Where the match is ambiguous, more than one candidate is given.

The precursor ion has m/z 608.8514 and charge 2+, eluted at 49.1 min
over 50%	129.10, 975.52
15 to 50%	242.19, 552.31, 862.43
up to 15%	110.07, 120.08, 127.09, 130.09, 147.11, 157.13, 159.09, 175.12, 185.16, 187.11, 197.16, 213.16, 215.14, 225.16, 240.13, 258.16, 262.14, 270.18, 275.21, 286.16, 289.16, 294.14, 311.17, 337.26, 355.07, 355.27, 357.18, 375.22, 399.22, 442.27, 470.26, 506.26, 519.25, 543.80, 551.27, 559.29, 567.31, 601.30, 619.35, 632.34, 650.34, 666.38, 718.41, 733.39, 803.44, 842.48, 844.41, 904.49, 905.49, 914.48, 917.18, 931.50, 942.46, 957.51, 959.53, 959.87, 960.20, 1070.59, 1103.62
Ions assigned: 147.11: y1 +K, 262.14: y2 +D, 375.22: y3 +L, 506.26: y4 +M, 619.35: y5 +L, 733.39: y6 +N, 862.43: y7 +E, 975.52: y8 +L, 1103.62: y9 +K, 552.31: y9^2+, 242.19: b2 +IK, 355.27: b3 +L, 842.48: b7, 1070.59: b9 +LD, 129.10: y1-H2O, 130.09: y1-NH3, 957.51: y8-H2O, 543.80: y9-NH3^2+, 225.16: b2-NH3, 337.26: b3-H2O, 357.18: internal-LEN, 470.26: internal-LENL
Top hit: IKLENLMLDK (confidence 0.50); or LKLENLMLDK (confidence 0.50)
Observed mass: 1215.688 Da
Likely co-fragmented peptide: VWQHVYEKK/2 at m/z 608.83, with 275.21: y2, 286.16: b2, 551.27: b4, 567.31: y4, 650.34: b5, 666.38: y5, 803.44: y6, 931.50: y7

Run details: Material from Homo sapiens was analysed. Fragmentation by HCD.